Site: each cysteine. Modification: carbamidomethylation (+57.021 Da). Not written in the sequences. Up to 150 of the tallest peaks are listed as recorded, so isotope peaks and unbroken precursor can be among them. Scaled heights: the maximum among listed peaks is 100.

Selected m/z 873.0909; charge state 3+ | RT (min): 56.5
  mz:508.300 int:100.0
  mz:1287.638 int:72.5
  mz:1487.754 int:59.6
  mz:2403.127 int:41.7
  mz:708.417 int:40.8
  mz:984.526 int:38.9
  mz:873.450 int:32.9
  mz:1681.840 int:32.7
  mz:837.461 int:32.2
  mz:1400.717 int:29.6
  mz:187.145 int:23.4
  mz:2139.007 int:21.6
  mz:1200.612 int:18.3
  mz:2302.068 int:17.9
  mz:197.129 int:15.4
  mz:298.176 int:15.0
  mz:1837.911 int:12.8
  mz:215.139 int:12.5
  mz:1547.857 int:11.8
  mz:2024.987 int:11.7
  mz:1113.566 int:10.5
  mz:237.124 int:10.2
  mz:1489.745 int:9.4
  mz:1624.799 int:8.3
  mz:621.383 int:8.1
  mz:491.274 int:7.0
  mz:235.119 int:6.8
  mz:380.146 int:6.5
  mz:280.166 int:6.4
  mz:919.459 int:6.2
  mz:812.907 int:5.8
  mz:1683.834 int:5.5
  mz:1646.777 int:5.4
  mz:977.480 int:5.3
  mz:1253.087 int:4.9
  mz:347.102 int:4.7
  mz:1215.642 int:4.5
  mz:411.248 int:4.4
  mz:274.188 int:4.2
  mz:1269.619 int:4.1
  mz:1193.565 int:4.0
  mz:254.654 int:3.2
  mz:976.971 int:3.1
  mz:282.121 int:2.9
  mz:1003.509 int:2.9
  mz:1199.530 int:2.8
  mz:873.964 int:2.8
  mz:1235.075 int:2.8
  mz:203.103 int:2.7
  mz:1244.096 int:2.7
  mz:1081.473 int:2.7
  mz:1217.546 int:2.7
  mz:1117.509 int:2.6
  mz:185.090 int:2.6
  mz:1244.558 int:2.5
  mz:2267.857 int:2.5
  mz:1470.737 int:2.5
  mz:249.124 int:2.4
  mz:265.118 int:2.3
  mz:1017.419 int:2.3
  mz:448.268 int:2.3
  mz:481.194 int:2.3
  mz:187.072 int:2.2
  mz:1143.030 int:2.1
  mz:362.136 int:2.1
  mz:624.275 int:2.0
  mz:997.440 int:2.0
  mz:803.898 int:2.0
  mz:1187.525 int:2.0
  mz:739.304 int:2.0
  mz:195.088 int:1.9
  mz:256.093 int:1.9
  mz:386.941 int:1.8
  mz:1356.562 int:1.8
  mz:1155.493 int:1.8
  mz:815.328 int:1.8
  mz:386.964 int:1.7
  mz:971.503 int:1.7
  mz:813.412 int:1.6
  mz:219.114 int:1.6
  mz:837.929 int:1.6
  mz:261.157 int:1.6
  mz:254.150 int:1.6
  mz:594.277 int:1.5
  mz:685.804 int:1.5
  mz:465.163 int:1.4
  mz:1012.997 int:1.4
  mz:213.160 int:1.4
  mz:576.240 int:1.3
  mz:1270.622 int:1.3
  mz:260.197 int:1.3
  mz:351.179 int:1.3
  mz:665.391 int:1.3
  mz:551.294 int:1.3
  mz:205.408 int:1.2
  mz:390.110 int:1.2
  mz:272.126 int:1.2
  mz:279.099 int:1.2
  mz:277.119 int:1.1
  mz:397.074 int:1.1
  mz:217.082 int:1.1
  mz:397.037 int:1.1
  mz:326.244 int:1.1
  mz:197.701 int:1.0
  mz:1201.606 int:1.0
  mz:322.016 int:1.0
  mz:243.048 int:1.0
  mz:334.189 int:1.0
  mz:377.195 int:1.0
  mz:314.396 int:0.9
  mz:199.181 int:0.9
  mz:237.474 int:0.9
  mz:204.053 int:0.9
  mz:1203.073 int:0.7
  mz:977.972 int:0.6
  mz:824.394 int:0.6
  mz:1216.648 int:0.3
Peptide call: ITTYDADGVGHSISSEFESIPHVR (99%)
Modified residues: none | Theoretical neutral mass: 2616.2456 Da | Error: +2.0 ppm | Explained intensity: 81% | Bonds covered: 20 of 23 | Source protein: DNA-directed RNA polymerase subunit alpha (rpoA, A0A0B7GX48) | Protein positions: 65-88 | Precursor neutral mass: 2616.251 Da | Residues the ladder does not order: I1-T2, G8-V9, V23-R24
Assigned peaks: 185.090 int(TT-H2O); 187.072 int(DA); 187.145 a2+; 195.088 int(GH); 197.129 b2-H2O+; 203.103 int(TT); 215.139 b2+; 217.082 int(SE); 235.119 int(PH); 237.124 int(TY-CO); 249.124 int(EF-CO); 254.654 y4++; 265.118 int(TY); 272.126 int(DGV); 274.188 y2+; 277.119 int(EF); 279.099 int(YD); 282.121 int(GHS); 298.176 b3-H2O+; 334.189 int(PHV); 351.179 int(GVGH); 362.136 int(TYD-H2O); 380.146 int(TYD); 411.248 y3+; 465.163 int(YDAD); 481.194 int(TTYD); 491.274 y4-NH3+; 508.300 y4+; 594.277 b5+; 621.383 y5+; 708.417 y6+; 803.898 y14-H2O++; 812.907 y14++; 813.412 y14++ iso1; 837.461 y7+; 919.459 y17++; 976.971 y18++; 977.480 y18++ iso1; 984.526 y8+; 1113.566 y9+; 1143.030 y21-NH3++; 1193.565 y22-NH3++; 1199.530 b12-H2O+; 1200.612 y10+; 1201.606 y10+ iso1; 1217.546 b12+; 1269.619 y11-H2O+; 1270.622 y11-H2O+ iso1; 1287.638 y11+; 1400.717 y12+; 1470.737 y13-NH3+; 1487.754 y13+; 1624.799 y14+; 1681.840 y15+; 1837.911 y17+; 2139.007 y20+; 2302.068 y21+; 2403.127 y22+

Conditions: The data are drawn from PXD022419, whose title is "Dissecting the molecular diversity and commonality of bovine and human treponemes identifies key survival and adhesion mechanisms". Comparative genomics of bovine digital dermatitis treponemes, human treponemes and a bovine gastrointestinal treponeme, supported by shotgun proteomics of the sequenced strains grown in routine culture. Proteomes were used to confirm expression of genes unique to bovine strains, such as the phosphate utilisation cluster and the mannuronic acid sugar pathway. Conditions of this sample: organism: Treponema phagedenis; material: cell pellet. Protease: trypsin. Instrument: Q Exactive.